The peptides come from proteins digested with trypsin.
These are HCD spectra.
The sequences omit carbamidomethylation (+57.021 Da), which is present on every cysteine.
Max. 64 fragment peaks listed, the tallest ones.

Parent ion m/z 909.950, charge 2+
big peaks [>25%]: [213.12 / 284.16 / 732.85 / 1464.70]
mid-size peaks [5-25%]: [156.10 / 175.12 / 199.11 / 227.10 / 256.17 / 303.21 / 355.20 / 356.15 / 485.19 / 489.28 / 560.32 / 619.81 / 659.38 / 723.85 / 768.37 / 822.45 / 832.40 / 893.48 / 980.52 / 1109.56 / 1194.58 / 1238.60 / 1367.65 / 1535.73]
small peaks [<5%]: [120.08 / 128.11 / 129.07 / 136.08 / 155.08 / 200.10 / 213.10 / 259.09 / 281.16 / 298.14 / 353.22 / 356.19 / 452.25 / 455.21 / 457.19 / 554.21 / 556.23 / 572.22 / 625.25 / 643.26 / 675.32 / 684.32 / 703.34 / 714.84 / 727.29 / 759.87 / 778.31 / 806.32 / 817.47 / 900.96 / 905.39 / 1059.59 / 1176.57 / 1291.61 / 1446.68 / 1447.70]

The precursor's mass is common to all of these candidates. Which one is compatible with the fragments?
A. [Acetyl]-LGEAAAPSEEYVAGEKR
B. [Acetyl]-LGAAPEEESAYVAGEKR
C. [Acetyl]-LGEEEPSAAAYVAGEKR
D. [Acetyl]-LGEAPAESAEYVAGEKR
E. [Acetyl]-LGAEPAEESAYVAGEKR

Option B. How many b and y ions does each candidate match? 9 for A, 23 for B, 10 for C, 12 for D and 17 for E.

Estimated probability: 0.99
Peak identities: 175.12 is y1, 303.21 is y2, 489.28 is y4, 560.32 is y5, 659.38 is y6, 822.45 is y7, 893.48 is y8, 980.52 is y9, 1109.56 is y10, 1238.60 is y11, 619.81 is y11²⁺, 1367.65 is y12, 684.32 is y12²⁺, 1464.70 is y13, 732.85 is y13²⁺, 1535.73 is y14, 768.37 is y14²⁺, 832.40 is y16²⁺, 156.10 is b1, 213.12 is b2, 284.16 is b3, 355.20 is b4, 452.25 is b5, 675.32 is y12-H2O²⁺, 1446.68 is y13-H2O, 723.85 is y13-H2O²⁺, 128.11 is a1, 256.17 is a3, 129.07 is int(GA), 199.11 is int(PE-CO), 200.10 is int(GAA), 227.10 is int(PE), 259.09 is int(EE), 298.14 is int(APE), 356.15 is int(PEE), 485.19 is int(PEEE), 572.22 is int(PEEES), 643.26 is int(PEEESA), 136.08 is Y immonium